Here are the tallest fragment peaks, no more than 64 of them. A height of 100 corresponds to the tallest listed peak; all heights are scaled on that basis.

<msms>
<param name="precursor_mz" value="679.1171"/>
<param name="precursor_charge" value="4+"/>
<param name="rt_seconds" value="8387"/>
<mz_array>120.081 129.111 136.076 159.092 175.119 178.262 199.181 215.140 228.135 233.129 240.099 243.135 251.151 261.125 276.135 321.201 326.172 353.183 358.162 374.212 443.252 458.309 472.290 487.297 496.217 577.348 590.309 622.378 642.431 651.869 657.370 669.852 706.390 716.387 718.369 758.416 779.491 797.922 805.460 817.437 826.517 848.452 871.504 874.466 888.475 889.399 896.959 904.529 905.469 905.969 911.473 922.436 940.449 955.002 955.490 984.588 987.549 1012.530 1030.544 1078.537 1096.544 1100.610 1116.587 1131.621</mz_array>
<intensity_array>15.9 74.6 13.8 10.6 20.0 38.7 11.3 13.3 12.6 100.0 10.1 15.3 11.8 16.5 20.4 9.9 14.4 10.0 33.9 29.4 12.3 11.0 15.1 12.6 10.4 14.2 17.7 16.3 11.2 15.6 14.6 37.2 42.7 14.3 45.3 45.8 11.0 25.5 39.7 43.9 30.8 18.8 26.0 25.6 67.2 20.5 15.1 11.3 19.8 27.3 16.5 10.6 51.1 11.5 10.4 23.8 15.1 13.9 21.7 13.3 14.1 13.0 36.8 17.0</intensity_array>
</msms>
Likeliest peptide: HLVNLEVVNTYEGTHDIHALIIGR
Probability correct: 99%
Chemical formula: C121H193N35O36
Monoisotopic mass: 2712.4347 Da
Precursor mass error: +1.7 ppm
Explained intensity: 25%
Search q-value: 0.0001
Species: Rhizobium etli
Ions assigned: {"136.076": "immonium Y", "175.119": "y1", "251.151": "b2", "458.309": "y4", "577.348": "b5", "642.431": "y6", "651.869": "y12^2+", "706.390": "b6", "716.387": "y13^2+", "779.491": "y7", "797.922": "y14^2+", "805.460": "b7", "848.452": "y15^2+", "896.959": "y16-17^2+", "904.529": "b8", "905.469": "y16^2+", "905.969": "y16^2+ isotope", "955.002": "y17^2+", "1116.587": "y20-18^2+"}

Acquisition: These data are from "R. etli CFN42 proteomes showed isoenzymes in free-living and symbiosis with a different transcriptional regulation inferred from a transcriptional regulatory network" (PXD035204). Sample source (organism): Rhizobium etli CFN 42. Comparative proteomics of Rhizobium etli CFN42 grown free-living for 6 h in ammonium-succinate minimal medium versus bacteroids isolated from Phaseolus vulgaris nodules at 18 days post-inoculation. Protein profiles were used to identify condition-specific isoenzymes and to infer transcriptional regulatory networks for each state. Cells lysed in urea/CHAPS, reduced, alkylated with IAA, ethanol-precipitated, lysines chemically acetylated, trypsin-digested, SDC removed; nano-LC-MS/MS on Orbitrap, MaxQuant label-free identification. Recorded for this sample: strain: CFN42; material: free-living cells; setting: free-living culture; time: 6 h growth; medium: minimal medium with ammonium chloride and succinate. Proteins were digested with trypsin. Data were collected with HCD fragmentation on LTQ.